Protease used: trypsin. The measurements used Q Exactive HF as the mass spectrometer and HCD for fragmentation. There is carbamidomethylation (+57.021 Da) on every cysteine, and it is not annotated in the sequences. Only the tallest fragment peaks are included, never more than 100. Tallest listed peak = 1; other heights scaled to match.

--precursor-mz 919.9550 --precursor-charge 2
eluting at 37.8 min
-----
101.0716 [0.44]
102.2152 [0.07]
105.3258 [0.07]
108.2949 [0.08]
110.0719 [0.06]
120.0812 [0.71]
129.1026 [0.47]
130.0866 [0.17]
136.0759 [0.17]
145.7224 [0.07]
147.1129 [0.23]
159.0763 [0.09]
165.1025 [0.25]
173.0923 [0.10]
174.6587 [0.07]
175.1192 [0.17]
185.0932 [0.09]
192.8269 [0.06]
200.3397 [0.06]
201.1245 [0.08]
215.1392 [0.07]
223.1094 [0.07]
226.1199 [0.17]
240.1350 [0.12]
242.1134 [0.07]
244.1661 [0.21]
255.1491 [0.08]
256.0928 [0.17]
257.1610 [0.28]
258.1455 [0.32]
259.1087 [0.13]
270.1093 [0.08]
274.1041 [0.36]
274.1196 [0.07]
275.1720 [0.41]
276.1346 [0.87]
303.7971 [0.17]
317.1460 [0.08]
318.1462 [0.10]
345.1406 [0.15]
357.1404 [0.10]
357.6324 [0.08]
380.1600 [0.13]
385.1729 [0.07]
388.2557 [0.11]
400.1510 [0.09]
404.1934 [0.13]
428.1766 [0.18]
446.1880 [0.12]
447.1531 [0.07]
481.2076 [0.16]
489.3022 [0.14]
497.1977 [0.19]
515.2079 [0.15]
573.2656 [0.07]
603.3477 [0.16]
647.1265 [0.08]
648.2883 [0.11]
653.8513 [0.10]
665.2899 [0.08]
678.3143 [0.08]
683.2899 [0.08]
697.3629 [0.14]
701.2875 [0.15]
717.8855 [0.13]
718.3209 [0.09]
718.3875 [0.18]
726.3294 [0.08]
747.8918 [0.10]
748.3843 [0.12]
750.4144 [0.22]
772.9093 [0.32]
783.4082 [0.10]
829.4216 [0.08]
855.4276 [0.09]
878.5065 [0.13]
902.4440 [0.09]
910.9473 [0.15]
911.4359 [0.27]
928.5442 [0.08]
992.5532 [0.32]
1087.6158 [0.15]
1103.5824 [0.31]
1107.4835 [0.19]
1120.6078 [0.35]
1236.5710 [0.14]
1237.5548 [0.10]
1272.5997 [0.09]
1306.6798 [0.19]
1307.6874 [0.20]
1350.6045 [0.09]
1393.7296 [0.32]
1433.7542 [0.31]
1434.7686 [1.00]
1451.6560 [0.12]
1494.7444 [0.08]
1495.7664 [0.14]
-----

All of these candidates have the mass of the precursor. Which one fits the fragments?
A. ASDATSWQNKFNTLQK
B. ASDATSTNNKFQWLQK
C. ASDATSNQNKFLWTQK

A

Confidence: secure
Interpreted peaks: 120.08 = immonium F | 129.10 = y1-H2O | 101.07 = immonium Q | 275.17 = y2 | 274.10 = b3 | 1120.61 = y9 | 258.15 = y2-NH3 | 992.55 = y8 | 1393.73 = y11 | 1103.58 = y9-NH3 | 257.16 = y2-H2O | 911.44 = p-NH3++ | 147.11 = y1 | 750.41 = y6 | 1307.69 = y10 13C | 1306.68 = y10 | 428.18 = b5-H2O | 130.09 = y1-NH3 | 256.09 = b3-H2O | 603.35 = y5 | 345.14 = b4 | 515.21 = b6-H2O | 701.29 = b7-H2O | 910.95 = p-H2O++ | 489.30 = y4 | 1236.57 = b11 | 697.36 = y11++ | 878.51 = y7 | 1451.66 = b13 | 446.19 = b5 | 388.26 = y3 | 173.09 = int AT | 747.89 = y12++ | 653.85 = y10++ | 783.41 = y13++ | 159.08 = b2 | 1350.60 = b12 | 726.33 = b13++ | 317.15 = a4 | 274.12 = int SW | 215.14 = int TL